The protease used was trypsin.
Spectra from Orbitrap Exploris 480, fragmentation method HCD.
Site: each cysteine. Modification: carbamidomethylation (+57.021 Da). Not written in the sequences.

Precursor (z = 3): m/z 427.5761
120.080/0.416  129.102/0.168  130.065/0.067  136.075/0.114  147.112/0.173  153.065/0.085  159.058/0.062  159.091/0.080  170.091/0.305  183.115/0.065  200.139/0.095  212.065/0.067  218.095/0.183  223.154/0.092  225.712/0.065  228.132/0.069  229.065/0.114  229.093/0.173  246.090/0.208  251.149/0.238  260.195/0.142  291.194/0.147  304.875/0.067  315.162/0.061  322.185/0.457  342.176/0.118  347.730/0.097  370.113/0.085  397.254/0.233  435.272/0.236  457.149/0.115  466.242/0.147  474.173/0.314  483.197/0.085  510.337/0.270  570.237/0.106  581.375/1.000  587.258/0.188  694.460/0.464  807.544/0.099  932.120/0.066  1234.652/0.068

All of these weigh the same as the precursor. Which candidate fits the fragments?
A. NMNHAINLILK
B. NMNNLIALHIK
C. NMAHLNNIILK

B. Matched b and y ions stand at 3 for A, 12 for B and 3 for C.

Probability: 99%
Annotated peaks: 129.10 = y1-H2O; 147.11 = y1; 200.14 = internal-NL-CO; 218.10 = a2; 223.15 = internal-LH-CO; 228.13 = internal-NL; 229.07 = b2-NH3; 229.09 = internal-NN; 246.09 = b2; 251.15 = internal-LH; 260.20 = y2; 291.19 = y5^2; 322.19 = internal-ALH; 342.18 = internal-NNL; 347.73 = y6^2; 397.25 = y3; 435.27 = internal-IALH; 457.15 = b4-NH3; 474.17 = b4; 510.34 = y4; 570.24 = b5-NH3; 581.38 = y5; 587.26 = b5; 694.46 = y6; 807.54 = y7